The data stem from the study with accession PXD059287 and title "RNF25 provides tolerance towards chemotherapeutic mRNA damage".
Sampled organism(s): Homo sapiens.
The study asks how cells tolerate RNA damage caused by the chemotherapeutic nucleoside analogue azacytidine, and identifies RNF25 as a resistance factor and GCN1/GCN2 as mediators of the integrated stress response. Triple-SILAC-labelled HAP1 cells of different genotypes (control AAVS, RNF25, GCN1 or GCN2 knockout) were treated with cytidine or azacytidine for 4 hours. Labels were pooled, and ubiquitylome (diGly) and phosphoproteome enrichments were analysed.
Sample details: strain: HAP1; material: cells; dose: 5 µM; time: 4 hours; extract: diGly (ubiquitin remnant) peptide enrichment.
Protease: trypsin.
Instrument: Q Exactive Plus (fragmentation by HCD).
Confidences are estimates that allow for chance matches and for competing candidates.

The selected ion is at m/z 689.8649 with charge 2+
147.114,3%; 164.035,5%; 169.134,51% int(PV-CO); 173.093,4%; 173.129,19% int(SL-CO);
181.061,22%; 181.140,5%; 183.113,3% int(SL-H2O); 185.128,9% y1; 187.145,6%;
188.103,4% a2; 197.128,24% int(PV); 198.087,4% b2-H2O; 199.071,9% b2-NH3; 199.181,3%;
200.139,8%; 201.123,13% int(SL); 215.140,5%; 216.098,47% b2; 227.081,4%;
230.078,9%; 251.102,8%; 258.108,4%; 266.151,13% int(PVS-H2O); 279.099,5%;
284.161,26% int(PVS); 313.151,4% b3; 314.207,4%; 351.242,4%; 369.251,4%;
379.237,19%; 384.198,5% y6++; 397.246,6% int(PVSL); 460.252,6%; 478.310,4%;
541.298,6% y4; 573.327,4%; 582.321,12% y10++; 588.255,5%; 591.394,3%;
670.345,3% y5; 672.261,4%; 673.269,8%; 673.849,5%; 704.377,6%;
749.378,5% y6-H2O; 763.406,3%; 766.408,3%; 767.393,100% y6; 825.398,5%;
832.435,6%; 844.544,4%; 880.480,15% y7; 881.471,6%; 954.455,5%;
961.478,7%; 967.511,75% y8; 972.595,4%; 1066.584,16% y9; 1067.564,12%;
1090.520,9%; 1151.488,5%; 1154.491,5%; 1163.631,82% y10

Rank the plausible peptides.
SQPVSLPEELNR(+10.01)
ID confidence: very high

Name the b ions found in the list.
b2 and b3.

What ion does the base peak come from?
The identity of the m/z 767.393 peak is y6: the last 6 residues (PEELNR), charge 1+.

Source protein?
RNA polymerase-associated protein RTF1 homolog (RTF1, Q92541), residues 350 to 361.

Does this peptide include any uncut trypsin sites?
There are none.